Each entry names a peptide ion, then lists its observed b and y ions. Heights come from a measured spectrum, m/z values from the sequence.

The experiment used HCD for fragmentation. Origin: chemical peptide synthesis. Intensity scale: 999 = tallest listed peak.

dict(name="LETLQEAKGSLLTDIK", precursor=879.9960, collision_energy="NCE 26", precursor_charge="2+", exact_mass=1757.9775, MZ=[147.113, 243.134, 260.197, 344.182, 375.224, 457.266, 476.271, 585.324, 589.356, 651.867, 702.440, 708.409, 714.367, 750.401, 758.933, 785.404, 823.454, 846.493, 913.499, 974.588, 1045.625, 1057.552, 1170.636, 1174.668, 1283.721, 1302.726, 1499.795, 1612.879], i=[300, 210, 999, 270, 220, 70, 260, 160, 120, 200, 40, 170, 240, 529, 949, 180, 200, 839, 60, 350, 430, 60, 140, 480, 140, 260, 529, 60], ann=["y1", "b2", "y2", "b3", "y3", "b4", "y4", "b5", "y5", "y12^2", "y6", "y13^2", "b6", "b14^2", "y14^2", "b7", "y15^2", "y8", "b8", "y9", "y10", "b10", "b11", "y11", "b12", "y12", "b14", "b15"])

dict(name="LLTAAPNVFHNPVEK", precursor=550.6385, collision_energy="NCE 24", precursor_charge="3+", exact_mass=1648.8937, MZ=[147.113, 227.175, 276.155, 328.223, 472.277, 586.320, 590.809, 626.328, 661.846, 712.370, 723.378, 768.912, 870.447, 1180.611], i=[20, 220, 10, 30, 20, 20, 300, 170, 160, 999, 30, 90, 30, 20], ann=["y1", "b2", "y2", "b3", "y4", "y5", "y10^2", "y11^2", "y12^2", "y13^2", "y6", "y14^2", "y7", "y10"])

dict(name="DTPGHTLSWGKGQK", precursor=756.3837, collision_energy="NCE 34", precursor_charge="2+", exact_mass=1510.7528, MZ=[147.113, 217.082, 275.171, 332.193, 460.288, 508.215, 517.309, 571.309, 599.820, 609.263, 648.346, 683.331, 703.389], i=[659, 180, 140, 999, 380, 180, 819, 240, 120, 120, 410, 60, 529], ann=["y1", "b2", "y2", "y3", "y4", "b5", "y5", "y10^2", "y11^2", "b6", "y12^2", "b13^2", "y6"])

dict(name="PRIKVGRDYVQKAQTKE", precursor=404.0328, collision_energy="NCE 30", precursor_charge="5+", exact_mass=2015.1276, MZ=[148.060, 248.174, 254.161, 276.155, 297.708, 308.191, 352.701, 362.545, 367.245, 377.203, 395.568, 416.730, 438.254, 461.783, 474.916, 495.340, 504.632, 505.262, 507.939, 543.314, 576.299, 592.849, 656.878, 704.394], i=[534, 279, 999, 256, 279, 349, 93, 186, 93, 395, 116, 70, 139, 418, 325, 441, 93, 139, 511, 604, 279, 674, 627, 186], ann=["y1", "b4^2", "b2", "y2", "b5^2", "b8^3", "y6^2", "b9^3", "b3", "y3", "b10^3", "y7^2", "b11^3", "b8^2", "y12^3", "b4", "b13^3", "y4", "y13^3", "b9^2", "y5", "b10^2", "b11^2", "y6"])